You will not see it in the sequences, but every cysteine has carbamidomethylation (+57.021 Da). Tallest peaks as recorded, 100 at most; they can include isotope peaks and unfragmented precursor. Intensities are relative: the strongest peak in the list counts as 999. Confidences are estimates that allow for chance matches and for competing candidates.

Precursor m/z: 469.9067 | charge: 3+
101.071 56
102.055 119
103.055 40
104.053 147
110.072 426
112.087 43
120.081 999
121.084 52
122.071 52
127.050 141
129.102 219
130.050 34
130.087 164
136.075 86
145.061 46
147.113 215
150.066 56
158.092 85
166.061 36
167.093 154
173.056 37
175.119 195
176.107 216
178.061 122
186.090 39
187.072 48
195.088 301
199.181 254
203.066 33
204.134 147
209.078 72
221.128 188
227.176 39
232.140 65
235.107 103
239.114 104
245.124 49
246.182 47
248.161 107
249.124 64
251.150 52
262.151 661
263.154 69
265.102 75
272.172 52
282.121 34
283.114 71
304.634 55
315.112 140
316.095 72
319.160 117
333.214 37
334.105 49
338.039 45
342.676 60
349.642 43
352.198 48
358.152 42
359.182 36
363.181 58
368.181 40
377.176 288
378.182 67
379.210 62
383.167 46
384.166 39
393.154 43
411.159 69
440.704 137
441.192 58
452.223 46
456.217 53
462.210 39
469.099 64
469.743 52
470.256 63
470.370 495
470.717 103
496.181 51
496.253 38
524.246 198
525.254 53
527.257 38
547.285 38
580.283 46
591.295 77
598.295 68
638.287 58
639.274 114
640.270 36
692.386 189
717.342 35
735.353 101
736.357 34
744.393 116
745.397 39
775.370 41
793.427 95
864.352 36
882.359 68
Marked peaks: 110.072 Imm-H | 199.181 a2 | 129.102 y1-H2O | 147.113 y1 | 130.087 y1-NH3 | 204.134 y2 | 104.053 Imm-M | 319.160 y3 | 735.353 y7 | 598.295 y6 | 456.217 y4 | 368.181 y7 2+ | 227.176 b2 | 527.257 y5 | 736.357 y7 M+1
Suggested sequence: IIDSMIHAAHN[+0.9840]GK, probability 98%
Mods: deamidation on N11 | Chemical formula: C60H98N18O19S | Theoretical neutral mass: 1406.6976 Da | Mass error: +0.5 ppm | Explained intensity: 20% | Observed mass: 1406.698 Da | Order not shown by the fragments: D3-I6

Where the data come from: Digested with trypsin. The fragmentation method was HCD, and the measurements were made on Q Exactive HF.